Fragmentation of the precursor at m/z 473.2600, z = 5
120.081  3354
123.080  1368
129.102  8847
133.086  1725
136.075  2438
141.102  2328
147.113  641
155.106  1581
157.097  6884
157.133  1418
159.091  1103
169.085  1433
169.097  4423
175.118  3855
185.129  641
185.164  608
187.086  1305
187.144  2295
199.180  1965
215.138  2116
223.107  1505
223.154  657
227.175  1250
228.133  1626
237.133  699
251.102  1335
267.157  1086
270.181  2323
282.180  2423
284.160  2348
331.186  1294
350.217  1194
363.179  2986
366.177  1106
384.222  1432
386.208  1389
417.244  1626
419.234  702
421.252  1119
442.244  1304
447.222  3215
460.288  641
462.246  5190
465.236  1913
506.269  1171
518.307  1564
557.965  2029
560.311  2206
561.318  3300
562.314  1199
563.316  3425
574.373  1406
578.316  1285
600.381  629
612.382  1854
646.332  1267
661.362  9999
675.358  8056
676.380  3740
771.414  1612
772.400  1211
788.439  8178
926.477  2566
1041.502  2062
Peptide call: TLSYLLPAIVHIN[Deamidated]HQPFLER (high, 90%)
Modifications: deamidation on N13; Formula: C111H172N28O29; Cleavages seen: 10 of 19
Annotation: 175.118 (y1), 417.244 (y3), 661.362 (y5), 331.186 (y5++), 926.477 (y7), 1041.502 (y8), 646.332 (y10++), 557.965 (y14+++), 215.138 (b2), 465.236 (b4), 578.316 (b5), 771.414 (y6-H2O), 772.400 (y6-NH3), 386.208 (y6-H2O++), 284.160 (b3-H2O), 447.222 (b4-H2O), 560.311 (b5-H2O), 187.144 (a2), 282.180 (internal LPA), 350.217 (internal IVH), 363.179 (internal HQP), 366.177 (internal HIN[Deamidated]), 421.252 (internal AIVH), 518.307 (internal PAIVH), 120.081 (immonium F), 136.075 (immonium Y)

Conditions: Sample organism: Homo sapiens. Recorded for this sample: run type: fraction series; strain: HEK293; material: cells; dose: 1 mg peptide; fraction: 04. The proteins underwent trypsin digestion. Fragmentation type: HCD.